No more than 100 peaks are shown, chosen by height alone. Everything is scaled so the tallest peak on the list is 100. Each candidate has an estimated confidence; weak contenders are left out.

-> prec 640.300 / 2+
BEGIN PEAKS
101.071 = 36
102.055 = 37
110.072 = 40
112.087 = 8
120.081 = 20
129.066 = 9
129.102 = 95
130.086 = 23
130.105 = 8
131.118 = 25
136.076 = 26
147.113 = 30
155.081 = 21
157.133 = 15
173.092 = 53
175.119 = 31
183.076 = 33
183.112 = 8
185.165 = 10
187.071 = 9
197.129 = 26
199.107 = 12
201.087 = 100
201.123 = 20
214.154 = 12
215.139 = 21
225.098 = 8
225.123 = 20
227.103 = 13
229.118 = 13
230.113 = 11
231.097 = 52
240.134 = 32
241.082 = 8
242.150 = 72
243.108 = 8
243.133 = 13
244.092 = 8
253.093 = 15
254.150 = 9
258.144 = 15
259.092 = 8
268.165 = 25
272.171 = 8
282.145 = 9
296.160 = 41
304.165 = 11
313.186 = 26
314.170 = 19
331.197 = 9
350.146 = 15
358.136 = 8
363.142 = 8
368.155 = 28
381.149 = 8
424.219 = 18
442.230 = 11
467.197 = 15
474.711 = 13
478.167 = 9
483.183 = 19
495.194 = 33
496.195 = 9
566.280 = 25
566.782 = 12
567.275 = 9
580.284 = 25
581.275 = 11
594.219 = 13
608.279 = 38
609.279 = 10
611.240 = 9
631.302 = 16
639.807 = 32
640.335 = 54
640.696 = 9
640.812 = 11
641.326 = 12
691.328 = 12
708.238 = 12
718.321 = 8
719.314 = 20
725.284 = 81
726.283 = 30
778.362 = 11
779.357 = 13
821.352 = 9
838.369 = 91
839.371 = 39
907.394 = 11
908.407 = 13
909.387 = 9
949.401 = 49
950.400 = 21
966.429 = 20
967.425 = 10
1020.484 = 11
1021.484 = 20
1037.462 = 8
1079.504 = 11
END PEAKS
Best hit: EALQINQDHPD (0.99)
PTMs: none; Elemental formula: C53H82N16O21; Calculated mass: 1278.5840 Da; Intensity explained: 51%; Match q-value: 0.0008; Neutral mass: 1278.585 Da; Termini: one end was not made by the enzyme; Order not fixed by the main ion series: E1-A2, P10-D11
Ions assigned: 201.087 b(2); 838.369 y(7); 725.284 y(6); 242.150 int(LQ); 173.092 a(2); 231.097 y(2); 949.401 y(8)-NH3; 296.160 b(3)-H2O; 110.072 H immonium; 839.371 y(7)+i; 102.055 a(1); 101.071 Q immonium; 495.194 int(NQDH); 183.076 b(2)-H2O; 726.283 y(6)+i; 368.155 y(3); 313.186 int(ALQ); 950.400 y(8)-NH3+i; 966.429 y(8); 483.183 y(4); 314.170 b(3); 424.219 b(4)-H2O; 350.146 y(3)-H2O; 253.093 int(DH); 474.711 y(8)-H2O^2; 594.219 y(5)-NH3; 214.154 int(LQ-CO); 442.230 b(4); 1079.504 y(9); 967.425 y(8)+i; 611.240 y(5); 496.195 int(NQDH)+i; 363.142 y(6)^2; 244.092 int(QD); 358.136 int(NQD); 243.108 int(NQ); 381.149 int(QDH); 225.098 int(DH-CO)

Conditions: Origin (species): Homo sapiens. Protease: trypsin. Spectra were recorded on Q Exactive Plus using HCD fragmentation.